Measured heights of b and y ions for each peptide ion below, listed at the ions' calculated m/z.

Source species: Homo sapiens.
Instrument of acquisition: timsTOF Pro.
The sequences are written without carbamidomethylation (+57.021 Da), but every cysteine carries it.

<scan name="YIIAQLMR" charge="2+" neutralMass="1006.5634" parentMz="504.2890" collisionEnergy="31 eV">
<ms2>
<ion mz="277.155" intensity="58" ion="b2"/>
<ion mz="306.159" intensity="62" ion="y2"/>
<ion mz="419.243" intensity="79" ion="y3"/>
<ion mz="547.302" intensity="53" ion="y4"/>
<ion mz="618.339" intensity="69" ion="y5"/>
<ion mz="731.423" intensity="100" ion="y6"/>
<ion mz="844.507" intensity="37" ion="y7"/>
</ms2>
</scan>

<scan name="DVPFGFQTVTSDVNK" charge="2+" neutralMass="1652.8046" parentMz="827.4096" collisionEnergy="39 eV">
<ms2>
<ion mz="312.155" intensity="36" ion="b3"/>
<ion mz="360.224" intensity="98" ion="y3"/>
<ion mz="475.251" intensity="27" ion="y4"/>
<ion mz="516.245" intensity="42" ion="b5"/>
<ion mz="562.283" intensity="55" ion="y5"/>
<ion mz="663.314" intensity="55" ion="b6"/>
<ion mz="663.331" intensity="61" ion="y6"/>
<ion mz="762.399" intensity="79" ion="y7"/>
<ion mz="863.447" intensity="100" ion="y8"/>
<ion mz="991.488" intensity="55" ion="b9"/>
<ion mz="991.505" intensity="53" ion="y9"/>
<ion mz="1138.574" intensity="71" ion="y10"/>
<ion mz="1179.568" intensity="37" ion="b11"/>
<ion mz="1195.595" intensity="29" ion="y11"/>
<ion mz="1439.717" intensity="31" ion="y13"/>
</ms2>
</scan>

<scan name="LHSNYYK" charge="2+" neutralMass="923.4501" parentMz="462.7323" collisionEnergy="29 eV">
<ms2>
<ion mz="251.150" intensity="96" ion="b2"/>
<ion mz="338.182" intensity="48" ion="b3"/>
<ion mz="452.225" intensity="50" ion="b4"/>
<ion mz="473.239" intensity="35" ion="y3"/>
<ion mz="587.282" intensity="78" ion="y4"/>
<ion mz="615.289" intensity="20" ion="b5"/>
<ion mz="674.314" intensity="100" ion="y5"/>
<ion mz="811.373" intensity="35" ion="y6"/>
</ms2>
</scan>

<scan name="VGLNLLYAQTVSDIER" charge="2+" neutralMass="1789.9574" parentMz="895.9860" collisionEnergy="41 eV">
<ms2>
<ion mz="384.224" intensity="61" ion="b4"/>
<ion mz="417.246" intensity="45" ion="y3"/>
<ion mz="497.308" intensity="35" ion="b5"/>
<ion mz="532.273" intensity="80" ion="y4"/>
<ion mz="610.392" intensity="81" ion="b6"/>
<ion mz="619.305" intensity="83" ion="y5"/>
<ion mz="718.373" intensity="48" ion="y6"/>
<ion mz="773.456" intensity="62" ion="b7"/>
<ion mz="819.421" intensity="27" ion="y7"/>
<ion mz="844.493" intensity="17" ion="b8"/>
<ion mz="947.479" intensity="40" ion="y8"/>
<ion mz="972.551" intensity="42" ion="b9"/>
<ion mz="1018.516" intensity="59" ion="y9"/>
<ion mz="1181.580" intensity="76" ion="y10"/>
<ion mz="1294.664" intensity="37" ion="y11"/>
<ion mz="1521.791" intensity="100" ion="y13"/>
</ms2>
</scan>

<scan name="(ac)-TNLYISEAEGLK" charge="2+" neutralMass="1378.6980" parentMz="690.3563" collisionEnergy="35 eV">
<ms2>
<ion mz="446.261" intensity="33" ion="y4"/>
<ion mz="517.298" intensity="100" ion="y5"/>
<ion mz="646.341" intensity="21" ion="y6"/>
<ion mz="647.340" intensity="46" ion="b5"/>
<ion mz="733.373" intensity="62" ion="y7"/>
<ion mz="734.372" intensity="58" ion="b6"/>
<ion mz="846.457" intensity="42" ion="y8"/>
</ms2>
</scan>

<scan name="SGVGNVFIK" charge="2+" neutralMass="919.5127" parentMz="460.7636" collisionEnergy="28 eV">
<ms2>
<ion mz="260.197" intensity="50" ion="y2"/>
<ion mz="301.151" intensity="32" ion="b4"/>
<ion mz="407.265" intensity="50" ion="y3"/>
<ion mz="506.334" intensity="56" ion="y4"/>
<ion mz="620.377" intensity="62" ion="y5"/>
<ion mz="677.398" intensity="100" ion="y6"/>
<ion mz="776.466" intensity="70" ion="y7"/>
<ion mz="833.488" intensity="27" ion="y8"/>
</ms2>
</scan>